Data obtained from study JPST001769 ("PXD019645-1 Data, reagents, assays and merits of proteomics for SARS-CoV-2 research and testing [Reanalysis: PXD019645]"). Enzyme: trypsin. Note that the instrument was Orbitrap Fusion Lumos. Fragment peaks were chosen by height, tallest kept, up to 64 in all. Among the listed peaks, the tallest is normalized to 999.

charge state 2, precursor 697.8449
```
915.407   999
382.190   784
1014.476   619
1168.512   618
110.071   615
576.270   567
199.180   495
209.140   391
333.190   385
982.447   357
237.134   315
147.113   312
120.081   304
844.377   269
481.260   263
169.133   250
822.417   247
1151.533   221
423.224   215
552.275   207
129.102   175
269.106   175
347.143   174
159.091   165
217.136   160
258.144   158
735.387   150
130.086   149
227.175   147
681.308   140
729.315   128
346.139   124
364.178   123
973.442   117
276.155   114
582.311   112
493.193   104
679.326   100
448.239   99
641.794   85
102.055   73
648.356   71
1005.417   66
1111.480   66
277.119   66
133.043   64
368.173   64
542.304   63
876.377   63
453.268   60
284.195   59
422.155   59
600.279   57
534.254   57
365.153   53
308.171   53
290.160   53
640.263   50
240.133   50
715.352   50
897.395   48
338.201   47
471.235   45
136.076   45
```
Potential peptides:
#1 LLGEC[+57.0215]SSSIDSVK, very high
Modified residues: carbamidomethylation on C5; Chemical formula: C57H99N15O23S; Precursor mass error: -0.5 ppm; Measured neutral mass: 1393.675 Da
Peak labels: 147.113 = y1; 448.239 = y4; 648.356 = y6; 735.387 = y7; 822.417 = y8; 982.447 = y9; 1111.480 = y10; 1168.512 = y11; 227.175 = b2; 284.195 = b3; 129.102 = y1-H2O; 130.086 = y1-NH3; 729.315 = b7-H2O; 199.180 = a2; 102.055 = E immonium; 133.043 = C(cam) immonium